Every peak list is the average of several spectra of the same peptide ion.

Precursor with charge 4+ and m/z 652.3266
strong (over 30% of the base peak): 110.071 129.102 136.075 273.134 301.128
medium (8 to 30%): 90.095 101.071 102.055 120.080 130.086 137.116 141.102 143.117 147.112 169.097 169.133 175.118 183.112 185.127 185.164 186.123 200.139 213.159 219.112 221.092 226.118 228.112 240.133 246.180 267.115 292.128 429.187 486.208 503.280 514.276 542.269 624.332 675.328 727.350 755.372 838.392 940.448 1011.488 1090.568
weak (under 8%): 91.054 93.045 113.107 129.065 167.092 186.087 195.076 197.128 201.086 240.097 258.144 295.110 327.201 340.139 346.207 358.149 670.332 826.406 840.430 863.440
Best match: HYGALQGLNKAETAEK[+57.0215]YGDEQVK (tentative, 40%); HYGALQGLNK[+57.0215]AETAEKYGDEQVK (tentative, 40%); HYGALQGLNKAETAE[+57.0215]KYGDEQVK (speculative, 10%); HYGALQGLNKAE[+57.0215]TAEKYGDEQVK (speculative, 10%)
Positional isomers that this scan does not fully resolve.
Protein: 2,3-bisphosphoglycerate-dependent phosphoglycerate mutase (gpmA, P62707)
Position in protein: 91-113
Protein's organism: Escherichia coli
Peak assignments under the best match: {"Imm-Q": 101.07, "Imm-E": 102.06, "Imm-H": 110.07, "internal GA": 129.07, "y1-H2O": 129.10, "y1-NH3": 130.09, "Imm-Y": 136.08, "y1": 147.11, "internal AL": 185.13, "internal QG": 186.09, "internal KA": 200.14, "internal AE": 201.09, "internal YG": 221.09, "y2": 246.18, "a2": 273.13, "internal YGA": 292.13, "b2": 301.13, "b3-H2O": 340.14, "b3": 358.15, "b4": 429.19, "y4": 503.28, "a5": 514.28, "b5": 542.27, "b6": 670.33, "y6": 675.33, "b7": 727.35, "y7": 838.39, "b8": 840.43}

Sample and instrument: The material is from Escherichia coli. Fragmentation technique: HCD.